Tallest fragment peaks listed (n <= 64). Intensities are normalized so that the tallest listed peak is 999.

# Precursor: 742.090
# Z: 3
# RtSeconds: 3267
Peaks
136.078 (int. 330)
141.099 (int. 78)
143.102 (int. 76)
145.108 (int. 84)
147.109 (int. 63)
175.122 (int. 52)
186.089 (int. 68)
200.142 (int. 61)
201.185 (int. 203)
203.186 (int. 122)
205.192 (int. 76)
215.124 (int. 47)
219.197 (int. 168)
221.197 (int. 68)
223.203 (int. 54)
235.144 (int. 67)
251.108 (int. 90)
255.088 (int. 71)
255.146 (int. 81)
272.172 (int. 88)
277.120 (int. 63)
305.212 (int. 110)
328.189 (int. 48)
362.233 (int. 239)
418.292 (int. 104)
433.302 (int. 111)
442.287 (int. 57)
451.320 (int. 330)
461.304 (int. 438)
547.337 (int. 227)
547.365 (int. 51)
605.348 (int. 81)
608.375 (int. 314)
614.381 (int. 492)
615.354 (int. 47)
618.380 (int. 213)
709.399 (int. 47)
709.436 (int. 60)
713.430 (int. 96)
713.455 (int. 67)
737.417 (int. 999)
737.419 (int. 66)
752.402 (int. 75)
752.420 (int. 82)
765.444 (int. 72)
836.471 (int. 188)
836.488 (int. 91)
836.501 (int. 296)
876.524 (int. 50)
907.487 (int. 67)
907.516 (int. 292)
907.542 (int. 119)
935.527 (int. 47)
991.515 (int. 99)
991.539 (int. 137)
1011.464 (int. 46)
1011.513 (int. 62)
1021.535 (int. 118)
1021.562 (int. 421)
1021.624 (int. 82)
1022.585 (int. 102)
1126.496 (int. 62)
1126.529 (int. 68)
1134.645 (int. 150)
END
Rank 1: [+304.2054]-GVFEVANLVDYVYK[+304.2054]
Confidence: 99%
Measured neutral mass: 2223.248 Da
Residues the ladder does not order: none
Annotation: 737.417 [b4], 614.381 [y2], 461.304 [b2], 1021.562 [b7], 136.078 [imm(Y)], 451.320 [y1], 608.375 [b3], 907.516 [b6], 362.233 [b1], 1134.645 [b8], 991.539 [y5], 433.302 [a2], 305.212 [cleaved tag], 836.488 [b5], 186.089 [int(AN)], 713.455 [y3], 277.120 [int(FE)], 876.524 [y4], 328.189 [int(LVD)]

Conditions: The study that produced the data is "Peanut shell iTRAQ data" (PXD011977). Species of origin: Arachis hypogaea. Sample conditions: run type: fraction series; material: shell; extract: high-pH reversed-phase peptide fraction; itraq channels: mixed treatment conditions. Digestion: trypsin. The instrument in this experiment was TripleTOF 5600.